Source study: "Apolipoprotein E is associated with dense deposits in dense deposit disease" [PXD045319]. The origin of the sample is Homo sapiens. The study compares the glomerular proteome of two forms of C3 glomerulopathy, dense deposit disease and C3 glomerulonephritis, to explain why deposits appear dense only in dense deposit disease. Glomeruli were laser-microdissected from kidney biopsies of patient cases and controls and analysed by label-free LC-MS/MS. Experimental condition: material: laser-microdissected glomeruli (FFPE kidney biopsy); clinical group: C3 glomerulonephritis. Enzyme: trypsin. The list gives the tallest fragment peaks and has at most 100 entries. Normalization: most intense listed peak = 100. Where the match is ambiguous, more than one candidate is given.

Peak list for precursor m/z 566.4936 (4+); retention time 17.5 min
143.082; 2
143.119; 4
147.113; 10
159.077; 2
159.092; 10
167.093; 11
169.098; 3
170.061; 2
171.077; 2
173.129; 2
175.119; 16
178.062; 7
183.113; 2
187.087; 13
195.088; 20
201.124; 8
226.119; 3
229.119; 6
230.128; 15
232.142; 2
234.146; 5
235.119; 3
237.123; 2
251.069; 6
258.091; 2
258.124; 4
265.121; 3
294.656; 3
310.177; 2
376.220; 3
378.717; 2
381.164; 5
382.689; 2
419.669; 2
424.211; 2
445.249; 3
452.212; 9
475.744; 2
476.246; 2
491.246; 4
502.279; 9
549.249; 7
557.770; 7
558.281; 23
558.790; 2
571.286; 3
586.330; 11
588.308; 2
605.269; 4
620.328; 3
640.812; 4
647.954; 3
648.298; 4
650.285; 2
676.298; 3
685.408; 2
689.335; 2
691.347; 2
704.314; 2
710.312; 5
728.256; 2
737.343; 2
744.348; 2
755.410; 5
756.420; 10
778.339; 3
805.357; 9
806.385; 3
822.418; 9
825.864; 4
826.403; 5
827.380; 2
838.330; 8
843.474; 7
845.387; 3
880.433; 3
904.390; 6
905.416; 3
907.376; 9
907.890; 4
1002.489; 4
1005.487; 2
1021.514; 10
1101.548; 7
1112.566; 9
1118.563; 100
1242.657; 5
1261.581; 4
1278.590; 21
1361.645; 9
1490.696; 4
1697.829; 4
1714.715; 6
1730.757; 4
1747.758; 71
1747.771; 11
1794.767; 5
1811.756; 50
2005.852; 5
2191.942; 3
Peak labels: y1 at 175.12; y3 at 491.25; y4 at 588.31; y4^2+ at 294.66; y6 at 822.42; y7^2+ at 475.74; y8 at 1021.51; y9 at 1118.56; y10 at 1278.59; y13 at 1714.72; y14 at 1811.76; y15^3+ at 650.29; y16 at 2005.85; y17 at 2191.94; b2 at 258.12; b4 at 452.21; b5 at 549.25; b7 at 838.33; b7^2+ at 419.67; y4-NH3 at 571.29; y9-NH3 at 1101.55; y10-NH3 at 1261.58; y14-CH4SO at 1747.76; a2 at 230.13; a4 at 424.21; GH-CO internal at 167.09; PA internal at 169.10; GH internal at 195.09; QP internal at 226.12; HP internal at 235.12; PC(+57.02) internal at 258.09; Imm-W at 159.09; y7^2+ 13C at 476.25
Candidate: AWGHPC(+57.02)EM(+15.99)C(+57.02)PAQPHPC(+57.02)RR, 99%
Molecular formula: C93H139N33O26S4 | Calculated mass: 2261.9452 Da | Error: +0.0 ppm | Explained intensity: 56% | Bond coverage: 14 of 17 | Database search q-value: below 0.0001 | Protein match: Fibrillin-1 (FBN1, P35555) | Residues: 216-233 | Organism: Homo sapiens | Precursor neutral mass: 2261.945 Da